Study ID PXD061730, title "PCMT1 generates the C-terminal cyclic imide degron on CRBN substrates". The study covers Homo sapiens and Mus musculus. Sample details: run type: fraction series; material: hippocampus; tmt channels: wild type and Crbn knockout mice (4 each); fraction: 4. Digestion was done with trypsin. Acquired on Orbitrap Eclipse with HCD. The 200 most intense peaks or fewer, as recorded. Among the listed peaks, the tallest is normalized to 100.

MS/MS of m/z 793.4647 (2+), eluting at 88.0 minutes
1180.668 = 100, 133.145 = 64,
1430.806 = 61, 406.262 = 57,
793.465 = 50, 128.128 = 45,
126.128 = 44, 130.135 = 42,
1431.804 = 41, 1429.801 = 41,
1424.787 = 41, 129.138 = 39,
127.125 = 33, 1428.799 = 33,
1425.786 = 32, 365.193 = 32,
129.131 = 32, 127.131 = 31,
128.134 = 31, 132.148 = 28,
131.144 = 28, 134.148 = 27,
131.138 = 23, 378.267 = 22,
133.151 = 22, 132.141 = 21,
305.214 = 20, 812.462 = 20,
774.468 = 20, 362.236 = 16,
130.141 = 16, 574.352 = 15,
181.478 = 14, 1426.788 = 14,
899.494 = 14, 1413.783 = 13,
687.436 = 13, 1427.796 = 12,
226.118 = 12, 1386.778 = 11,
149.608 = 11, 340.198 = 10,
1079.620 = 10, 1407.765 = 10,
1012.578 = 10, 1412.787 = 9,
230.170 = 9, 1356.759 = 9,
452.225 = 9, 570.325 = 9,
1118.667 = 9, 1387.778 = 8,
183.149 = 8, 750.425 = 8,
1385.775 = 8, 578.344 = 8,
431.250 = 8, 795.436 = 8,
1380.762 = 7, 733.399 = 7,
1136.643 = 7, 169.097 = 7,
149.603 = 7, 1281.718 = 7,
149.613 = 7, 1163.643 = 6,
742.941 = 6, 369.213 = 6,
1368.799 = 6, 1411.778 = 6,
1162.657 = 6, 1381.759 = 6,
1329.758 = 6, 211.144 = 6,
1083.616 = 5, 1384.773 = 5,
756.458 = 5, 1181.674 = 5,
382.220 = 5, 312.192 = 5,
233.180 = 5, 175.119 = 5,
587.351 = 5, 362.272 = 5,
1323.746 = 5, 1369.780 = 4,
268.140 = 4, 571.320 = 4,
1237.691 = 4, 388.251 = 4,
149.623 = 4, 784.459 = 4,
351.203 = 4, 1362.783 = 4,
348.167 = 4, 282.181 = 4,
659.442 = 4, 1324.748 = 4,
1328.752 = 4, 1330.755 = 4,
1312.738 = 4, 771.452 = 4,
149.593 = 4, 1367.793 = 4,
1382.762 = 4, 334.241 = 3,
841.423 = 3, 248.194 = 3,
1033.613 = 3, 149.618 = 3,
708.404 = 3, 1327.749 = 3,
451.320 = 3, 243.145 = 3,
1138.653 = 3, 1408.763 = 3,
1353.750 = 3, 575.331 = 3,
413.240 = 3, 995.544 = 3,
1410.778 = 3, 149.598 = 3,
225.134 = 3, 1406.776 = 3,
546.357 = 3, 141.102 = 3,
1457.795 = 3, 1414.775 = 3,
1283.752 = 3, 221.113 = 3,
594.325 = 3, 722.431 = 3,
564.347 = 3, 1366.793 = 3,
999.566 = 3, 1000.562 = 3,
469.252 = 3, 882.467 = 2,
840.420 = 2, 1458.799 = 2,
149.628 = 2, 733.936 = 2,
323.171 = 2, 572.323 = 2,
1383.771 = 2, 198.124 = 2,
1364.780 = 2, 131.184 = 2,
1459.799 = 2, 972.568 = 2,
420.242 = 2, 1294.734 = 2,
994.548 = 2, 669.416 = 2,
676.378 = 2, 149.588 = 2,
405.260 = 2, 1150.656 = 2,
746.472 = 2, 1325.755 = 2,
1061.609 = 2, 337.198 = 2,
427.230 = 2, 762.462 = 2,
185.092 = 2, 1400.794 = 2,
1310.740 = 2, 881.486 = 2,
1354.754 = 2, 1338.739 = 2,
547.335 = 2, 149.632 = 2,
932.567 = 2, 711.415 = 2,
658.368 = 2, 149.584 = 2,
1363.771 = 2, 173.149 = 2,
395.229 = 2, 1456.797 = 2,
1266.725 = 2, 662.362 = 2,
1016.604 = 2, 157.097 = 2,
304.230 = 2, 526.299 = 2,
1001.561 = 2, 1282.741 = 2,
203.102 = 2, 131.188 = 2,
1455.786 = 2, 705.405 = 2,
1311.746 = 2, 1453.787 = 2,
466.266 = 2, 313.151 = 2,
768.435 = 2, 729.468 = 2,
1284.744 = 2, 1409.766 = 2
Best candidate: (+304.21)-TPALSPQRPLTT
Reliability: very high
Other possibilities: n/a
Modifications: a TMTpro tag on the N-terminus | Molecular formula: C64[13C]7H121N17[15N]2O21 | Calculated monoisotopic mass: 1584.9160 Da | Error: -0.7 ppm | Bonds covered: 9 of 11 | Observed mass: 1584.915 Da | Cleavage: one end was not made by the enzyme | Stretches of unproven order: P6-Q7, P9-L10
Peak labels: 221.11: y2 +TT; 431.25: y4 +PL; 587.35: y5 +R; 812.46: y7 +PQ; 899.49: y8 +S; 1012.58: y9 +L; 1083.62: y10 +A; 1180.67: y11 +P; 406.26: b1 +(+304.21)-T; 574.35: b3 +PA; 687.44: b4 +L; 774.47: b5 +S; 578.34: b8^2 +PQR; 733.94: b11^2 +PLT; 203.10: y2-H2O; 413.24: y4-H2O; 570.33: y5-NH3; 795.44: y7-NH3; 881.49: y8-H2O; 882.47: y8-NH3; 995.54: y9-NH3; 1162.66: y11-H2O; 1163.64: y11-NH3; 756.46: b5-H2O; 1138.65: b8-NH3; 378.27: a1; 546.36: a3; 659.44: a4; 746.47: a5; 784.46: precursor-H2O^2; 793.47: precursor^2; 282.18: internal PAL; 312.19: internal PLT; 313.15: internal SPQ; 369.21: internal PALS; 382.22: internal PQR; 466.27: internal PALSP; 469.25: internal SPQR; 594.33: internal PALSPQ; 305.21: tag ion; 126.13: reporter ion; 127.13: reporter ion; 127.13: reporter ion; 128.13: reporter ion; 128.13: reporter ion; 129.13: reporter ion; 129.14: reporter ion; 130.14: reporter ion; 130.14: reporter ion; 131.14: reporter ion; 131.14: reporter ion; 132.14: reporter ion; 132.15: reporter ion; 133.15: reporter ion; 133.15: reporter ion; 134.15: reporter ion; 1181.67: y11+i